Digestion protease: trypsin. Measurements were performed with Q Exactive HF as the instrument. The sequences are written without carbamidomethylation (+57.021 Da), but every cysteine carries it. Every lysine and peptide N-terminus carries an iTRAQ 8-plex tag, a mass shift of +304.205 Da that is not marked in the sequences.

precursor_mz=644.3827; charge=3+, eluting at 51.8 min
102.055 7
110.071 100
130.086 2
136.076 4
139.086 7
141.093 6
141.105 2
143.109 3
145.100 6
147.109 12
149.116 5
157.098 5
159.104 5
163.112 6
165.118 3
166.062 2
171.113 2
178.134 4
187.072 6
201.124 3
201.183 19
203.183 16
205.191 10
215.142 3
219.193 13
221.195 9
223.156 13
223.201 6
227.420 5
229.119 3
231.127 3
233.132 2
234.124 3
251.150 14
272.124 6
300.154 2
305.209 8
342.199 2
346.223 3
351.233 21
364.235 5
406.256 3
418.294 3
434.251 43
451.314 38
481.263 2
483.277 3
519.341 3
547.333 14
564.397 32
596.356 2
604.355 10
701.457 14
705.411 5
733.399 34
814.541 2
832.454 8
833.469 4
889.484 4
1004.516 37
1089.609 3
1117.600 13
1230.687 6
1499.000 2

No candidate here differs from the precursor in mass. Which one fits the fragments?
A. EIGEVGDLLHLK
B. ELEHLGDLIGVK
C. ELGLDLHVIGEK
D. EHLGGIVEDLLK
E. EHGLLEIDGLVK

EIGEVGDLLHLK (A). The counts of b and y ions that match are 13 for A, 3 for B, 4 for C, 3 for D and 2 for E.

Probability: 99%
Fragment annotation: 102.055 [immonium E], 110.071 [immonium H], 157.098 [int. VG], 171.113 [int. IG], 187.072 [int. GE], 223.156 [int. LH-CO], 229.119 [int. EV], 251.150 [int. LH], 272.124 [int. VGD], 300.154 [int. IGE], 305.209 [cleaved tag], 342.199 [int. DLL], 351.233 [y3^2], 406.256 [a1], 434.251 [b1], 451.314 [y1], 519.341 [a2], 547.333 [b2], 564.397 [y2], 604.355 [b3], 701.457 [y3], 733.399 [b4], 814.541 [y4], 832.454 [b5], 889.484 [b6], 1004.516 [b7], 1089.609 [a8], 1117.600 [b8], 1230.687 [b9]